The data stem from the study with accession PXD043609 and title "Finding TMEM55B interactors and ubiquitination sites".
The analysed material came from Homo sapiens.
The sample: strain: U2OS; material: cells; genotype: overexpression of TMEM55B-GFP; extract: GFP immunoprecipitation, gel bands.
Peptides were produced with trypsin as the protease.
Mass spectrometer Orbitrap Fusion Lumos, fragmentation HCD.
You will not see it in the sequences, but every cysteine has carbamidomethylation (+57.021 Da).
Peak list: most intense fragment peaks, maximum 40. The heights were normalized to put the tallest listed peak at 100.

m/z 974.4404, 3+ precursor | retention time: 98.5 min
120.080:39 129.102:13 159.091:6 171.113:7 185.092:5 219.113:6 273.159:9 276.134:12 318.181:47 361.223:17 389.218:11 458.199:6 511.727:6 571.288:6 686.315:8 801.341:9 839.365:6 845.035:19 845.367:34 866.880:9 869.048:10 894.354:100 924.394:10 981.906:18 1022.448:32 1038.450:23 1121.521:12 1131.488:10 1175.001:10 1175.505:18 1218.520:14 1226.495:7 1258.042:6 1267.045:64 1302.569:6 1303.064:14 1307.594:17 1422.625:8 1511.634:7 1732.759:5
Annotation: y7 = 894.354, y8 = 1022.448, y8++ = 511.727, y9 = 1121.521, y10 = 1307.594, y11 = 1422.625, y13 = 1732.759, y13++ = 866.880, y14++ = 924.394, y15++ = 981.906, y16++ = 1038.450, y17++ = 1131.488, y18++ = 1175.001, y19++ = 1218.520, y20++ = 1267.045, y21++ = 1302.569, b2 = 171.113, b3 = 318.181, b4 = 389.218, y20-H2O++ = 1258.042, a4 = 361.223, internal PS = 185.092, internal FA = 219.113, internal GFA = 276.134, internal PSSW = 458.199, internal PSSWI = 571.288, internal PSSWID = 686.315, F immonium = 120.080, W immonium = 159.091, y18++ iso1 = 1175.505, y21++ iso1 = 1303.064
Possible sequences:
1) IGFAPSSWIDDYFDWVKPQSSCCR [99%]
Monoisotopic mass: 2920.2949 Da
Precursor error: +1.5 ppm
Matched intensity: 83%
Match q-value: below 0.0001
Protein match: NPC intracellular cholesterol transporter 1 (NPC1, O15118)
Organism: Homo sapiens
Neutral mass: 2920.299 Da
Order not shown by the fragments: I1-G2, Y12-F13, P18-R24